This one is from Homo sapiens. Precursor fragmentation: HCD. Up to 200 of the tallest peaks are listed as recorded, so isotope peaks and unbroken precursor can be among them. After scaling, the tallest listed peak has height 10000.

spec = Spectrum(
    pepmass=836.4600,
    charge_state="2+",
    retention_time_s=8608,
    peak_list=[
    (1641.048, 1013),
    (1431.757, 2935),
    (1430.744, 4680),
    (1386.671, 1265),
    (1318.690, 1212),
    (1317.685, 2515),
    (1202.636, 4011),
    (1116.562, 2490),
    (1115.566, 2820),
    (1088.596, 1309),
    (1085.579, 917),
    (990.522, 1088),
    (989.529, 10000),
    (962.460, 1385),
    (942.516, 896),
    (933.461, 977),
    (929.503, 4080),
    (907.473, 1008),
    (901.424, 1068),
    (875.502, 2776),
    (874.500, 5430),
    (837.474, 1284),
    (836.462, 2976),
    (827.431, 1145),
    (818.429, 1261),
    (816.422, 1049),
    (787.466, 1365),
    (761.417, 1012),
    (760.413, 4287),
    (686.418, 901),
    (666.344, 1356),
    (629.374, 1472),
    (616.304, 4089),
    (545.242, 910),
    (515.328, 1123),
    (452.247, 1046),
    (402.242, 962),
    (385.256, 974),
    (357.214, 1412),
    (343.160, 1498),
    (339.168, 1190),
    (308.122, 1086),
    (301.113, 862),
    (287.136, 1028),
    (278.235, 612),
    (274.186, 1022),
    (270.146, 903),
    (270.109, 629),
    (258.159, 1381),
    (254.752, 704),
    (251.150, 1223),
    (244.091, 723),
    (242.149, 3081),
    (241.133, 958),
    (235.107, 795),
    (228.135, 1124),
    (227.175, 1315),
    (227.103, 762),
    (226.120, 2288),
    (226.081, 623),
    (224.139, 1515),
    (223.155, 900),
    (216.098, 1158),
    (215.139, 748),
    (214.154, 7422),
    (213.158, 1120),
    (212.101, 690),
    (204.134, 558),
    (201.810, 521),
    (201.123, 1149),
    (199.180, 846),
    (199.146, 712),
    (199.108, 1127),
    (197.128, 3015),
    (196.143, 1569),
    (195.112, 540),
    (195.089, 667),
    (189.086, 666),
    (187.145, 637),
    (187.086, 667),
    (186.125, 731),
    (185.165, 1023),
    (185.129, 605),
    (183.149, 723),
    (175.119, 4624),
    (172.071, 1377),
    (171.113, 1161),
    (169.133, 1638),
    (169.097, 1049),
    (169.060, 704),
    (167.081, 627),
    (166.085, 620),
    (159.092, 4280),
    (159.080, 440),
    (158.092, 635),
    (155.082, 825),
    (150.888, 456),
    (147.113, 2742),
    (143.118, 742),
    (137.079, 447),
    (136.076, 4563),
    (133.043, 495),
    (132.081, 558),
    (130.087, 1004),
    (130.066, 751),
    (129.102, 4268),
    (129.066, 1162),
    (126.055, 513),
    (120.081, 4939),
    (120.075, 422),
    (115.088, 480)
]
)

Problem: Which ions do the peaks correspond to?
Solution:
y1-NH3: 158.092
y1: 175.119
a2: 214.154
b2-H2O: 224.139
b2: 242.149
y2: 274.186
int(LDN): 343.160
b4-H2O: 452.247
b6-NH3: 666.344
y6: 686.418
y7: 787.466
y8: 874.500
y8 13C: 875.502
y9: 989.529
y10: 1088.596
y11: 1202.636
y13: 1430.744
y13 13C: 1431.757

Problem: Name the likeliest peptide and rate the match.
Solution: QILDNVDSTGELIVR - fairly confident

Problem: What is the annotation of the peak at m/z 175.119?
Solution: The peak at m/z 175.119 is y1: the last residue (R), charge 1+.

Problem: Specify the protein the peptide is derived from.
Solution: Gasdermin-B (GSDMB, Q8TAX9), residues 85 to 99.

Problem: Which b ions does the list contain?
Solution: b2.

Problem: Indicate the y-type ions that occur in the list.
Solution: y1, y2, y6, y7, y8, y9, y10, y11 and y13.